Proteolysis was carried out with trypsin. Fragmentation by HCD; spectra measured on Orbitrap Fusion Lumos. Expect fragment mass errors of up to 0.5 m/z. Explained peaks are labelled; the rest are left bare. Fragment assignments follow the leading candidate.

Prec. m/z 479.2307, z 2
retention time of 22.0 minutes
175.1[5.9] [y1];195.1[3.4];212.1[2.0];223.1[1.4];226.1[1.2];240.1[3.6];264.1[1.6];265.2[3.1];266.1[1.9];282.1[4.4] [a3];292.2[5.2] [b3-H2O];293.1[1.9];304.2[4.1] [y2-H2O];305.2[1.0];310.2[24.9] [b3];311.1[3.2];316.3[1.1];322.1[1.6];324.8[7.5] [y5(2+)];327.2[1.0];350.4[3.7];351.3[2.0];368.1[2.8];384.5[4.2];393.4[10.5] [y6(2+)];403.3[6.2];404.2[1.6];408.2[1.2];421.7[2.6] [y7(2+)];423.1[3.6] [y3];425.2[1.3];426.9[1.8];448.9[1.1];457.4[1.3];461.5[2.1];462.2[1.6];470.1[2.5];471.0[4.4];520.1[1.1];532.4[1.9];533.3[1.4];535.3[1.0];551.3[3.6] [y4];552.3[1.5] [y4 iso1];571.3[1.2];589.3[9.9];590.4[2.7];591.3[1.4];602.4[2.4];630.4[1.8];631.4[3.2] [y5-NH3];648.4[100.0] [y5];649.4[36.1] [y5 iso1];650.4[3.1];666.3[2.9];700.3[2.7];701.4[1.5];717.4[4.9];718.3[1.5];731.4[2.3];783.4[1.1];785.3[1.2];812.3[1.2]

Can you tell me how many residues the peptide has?
It contains 8 residues.

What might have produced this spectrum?
DGHPQTFR [confident, 99%]

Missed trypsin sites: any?
It has none.

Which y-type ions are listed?
y1, y3, y4, y5, y6 and y7.

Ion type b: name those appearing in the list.
b3.